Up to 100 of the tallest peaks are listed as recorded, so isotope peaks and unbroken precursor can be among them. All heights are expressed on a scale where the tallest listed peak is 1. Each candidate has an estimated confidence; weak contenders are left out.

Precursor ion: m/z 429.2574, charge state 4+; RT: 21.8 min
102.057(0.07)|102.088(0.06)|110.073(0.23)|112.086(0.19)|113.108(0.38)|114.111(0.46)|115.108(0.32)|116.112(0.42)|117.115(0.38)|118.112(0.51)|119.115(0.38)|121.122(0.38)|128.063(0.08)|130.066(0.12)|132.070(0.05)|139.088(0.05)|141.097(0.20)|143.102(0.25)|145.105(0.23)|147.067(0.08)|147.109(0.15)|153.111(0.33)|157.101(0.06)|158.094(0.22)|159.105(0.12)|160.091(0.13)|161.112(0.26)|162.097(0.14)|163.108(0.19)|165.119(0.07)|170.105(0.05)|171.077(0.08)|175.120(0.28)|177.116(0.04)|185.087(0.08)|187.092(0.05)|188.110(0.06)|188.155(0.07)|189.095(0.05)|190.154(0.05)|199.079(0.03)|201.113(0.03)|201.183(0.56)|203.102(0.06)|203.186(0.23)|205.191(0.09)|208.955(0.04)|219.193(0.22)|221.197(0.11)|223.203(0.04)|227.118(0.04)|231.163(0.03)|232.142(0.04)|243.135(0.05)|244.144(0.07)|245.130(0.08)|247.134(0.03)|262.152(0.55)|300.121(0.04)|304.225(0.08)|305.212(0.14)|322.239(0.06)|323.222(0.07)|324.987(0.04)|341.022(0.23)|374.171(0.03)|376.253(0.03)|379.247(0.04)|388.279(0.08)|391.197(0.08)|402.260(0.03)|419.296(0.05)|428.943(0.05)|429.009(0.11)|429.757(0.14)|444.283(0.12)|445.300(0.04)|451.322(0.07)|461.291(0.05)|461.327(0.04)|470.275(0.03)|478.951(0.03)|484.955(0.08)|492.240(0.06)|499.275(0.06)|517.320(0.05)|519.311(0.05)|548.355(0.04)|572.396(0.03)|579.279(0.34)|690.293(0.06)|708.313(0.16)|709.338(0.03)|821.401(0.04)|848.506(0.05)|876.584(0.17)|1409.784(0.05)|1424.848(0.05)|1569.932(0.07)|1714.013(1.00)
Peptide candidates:
#1 [iTRAQ8plex]-RK[iTRAQ8plex]LESTESR (prob. 99%)
Mods: an iTRAQ 8-plex tag on the N-terminus and an iTRAQ 8-plex tag on K2
Chemical formula: C58[13C]14H128N22[15N]2O23
Theoretical neutral mass: 1712.9995 Da
Error: +0.6 ppm
Explained intensity: 51%
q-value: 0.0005
Protein match: Prelamin-A/C (LMNA, P02545)
Location: 419-427
Organism: Homo sapiens
Neutral mass: 1713.000 Da
Stretches of unproven order: none
Assigned peaks: 102.057 is immonium E, 112.086 is immonium R-NH3, 113.108 is reporter ion, 114.111 is reporter ion, 115.108 is reporter ion, 116.112 is reporter ion, 117.115 is reporter ion, 118.112 is reporter ion, 119.115 is reporter ion, 121.122 is reporter ion, 158.094 is y1-NH3, 175.120 is y1, 187.092 is y3-H2O²⁺, 231.163 is b1²⁺, 244.144 is y2-H2O, 245.130 is y2-NH3, 262.152 is y2, 305.212 is tag ion, 374.171 is y3-NH3, 379.247 is b4³⁺, 391.197 is y3, 484.955 is b7³⁺, 492.240 is y4, 579.279 is y5, 690.293 is y6-H2O, 708.313 is y6, 821.401 is y7, 876.584 is b2-NH3, 1714.013 is p

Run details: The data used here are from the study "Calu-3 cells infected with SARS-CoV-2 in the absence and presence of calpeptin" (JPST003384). Species: Homo sapiens. Experimental condition: strain: Calu-3; material: cells. The peptides result from digestion with trypsin. The instrument in this experiment was TripleTOF 5600.